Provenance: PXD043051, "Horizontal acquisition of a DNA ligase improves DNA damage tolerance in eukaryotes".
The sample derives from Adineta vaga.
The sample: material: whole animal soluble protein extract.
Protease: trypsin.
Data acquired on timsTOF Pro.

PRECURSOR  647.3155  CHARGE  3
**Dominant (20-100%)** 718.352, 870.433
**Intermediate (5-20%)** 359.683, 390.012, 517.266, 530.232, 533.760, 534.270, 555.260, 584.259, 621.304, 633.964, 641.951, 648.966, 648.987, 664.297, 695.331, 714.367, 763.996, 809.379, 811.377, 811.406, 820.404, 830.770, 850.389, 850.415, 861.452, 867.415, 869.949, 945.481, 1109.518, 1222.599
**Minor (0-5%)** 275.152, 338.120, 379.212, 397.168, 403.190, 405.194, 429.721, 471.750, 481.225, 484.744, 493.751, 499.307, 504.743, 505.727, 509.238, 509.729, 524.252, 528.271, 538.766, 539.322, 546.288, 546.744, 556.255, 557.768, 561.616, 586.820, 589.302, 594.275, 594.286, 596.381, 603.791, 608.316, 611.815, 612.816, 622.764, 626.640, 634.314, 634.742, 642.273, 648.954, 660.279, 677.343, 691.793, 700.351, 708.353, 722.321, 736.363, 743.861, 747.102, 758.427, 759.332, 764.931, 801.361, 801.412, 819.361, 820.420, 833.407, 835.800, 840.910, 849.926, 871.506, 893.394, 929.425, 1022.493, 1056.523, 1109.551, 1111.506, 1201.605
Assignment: SNVLGHMQQGGLPSPFDR
Assignment confidence: 90%
Elemental formula: C83H130N26O26S | Error: -6.4 ppm | Backbone bonds with an ion: 10 of 17 | Measured neutral mass: 1938.925 Da | Order not shown by the fragments: S1-N2, L4-H6, P15-R18
Labelled peaks: [(359.68, "y6^2"), (397.17, "int. HMQ"), (528.27, "y10-H2O^2"), (534.27, "y4"), (546.74, "b11-NH3^2"), (555.26, "b11^2"), (608.32, "b6"), (611.82, "b12^2"), (621.30, "y5"), (695.33, "b14-NH3^2"), (700.35, "y6-H2O"), (718.35, "y6"), (722.32, "b7-NH3"), (743.86, "b15-NH3^2"), (811.41, "y15-H2O^2"), (820.40, "y15^2"), (850.39, "b8-NH3"), (867.42, "b8"), (869.95, "y16^2"), (870.43, "y8-H2O"), (945.48, "y9"), (1056.52, "y10-NH3"), (1109.52, "b11"), (1201.61, "y11"), (1222.60, "b12")]